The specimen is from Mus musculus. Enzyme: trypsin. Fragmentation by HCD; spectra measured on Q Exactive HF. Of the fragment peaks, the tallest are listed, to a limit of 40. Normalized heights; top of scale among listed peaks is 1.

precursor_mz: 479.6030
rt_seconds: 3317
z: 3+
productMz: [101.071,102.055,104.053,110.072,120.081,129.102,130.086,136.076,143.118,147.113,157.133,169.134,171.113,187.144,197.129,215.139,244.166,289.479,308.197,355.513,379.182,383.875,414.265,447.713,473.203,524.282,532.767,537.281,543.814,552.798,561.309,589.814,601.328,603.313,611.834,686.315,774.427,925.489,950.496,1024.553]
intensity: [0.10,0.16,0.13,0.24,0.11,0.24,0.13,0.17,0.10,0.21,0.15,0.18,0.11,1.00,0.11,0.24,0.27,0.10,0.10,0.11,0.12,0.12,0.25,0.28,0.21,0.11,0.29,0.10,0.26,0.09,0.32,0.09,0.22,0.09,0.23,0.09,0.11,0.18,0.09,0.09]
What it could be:
1) TITPVYNRFTPK | very high, 99%
Modified residues: none
Chemical formula: C67H105N17O18
Theoretical neutral mass: 1435.7823 Da
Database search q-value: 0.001
Precursor neutral mass: 1435.787 Da
Stretches of unproven order: T1-I2, Y6-T10
Peaks accounted for:
- 120.08: imm. F
- 129.10: y1-H2O
- 130.09: y1-NH3
- 136.08: imm. Y
- 147.11: y1
- 187.14: a2
- 197.13: b2-H2O
- 215.14: b2
- 244.17: y2
- 552.80: y9-NH3++
- 561.31: y9++
- 611.83: y10++
- 925.49: y7
- 1024.55: y8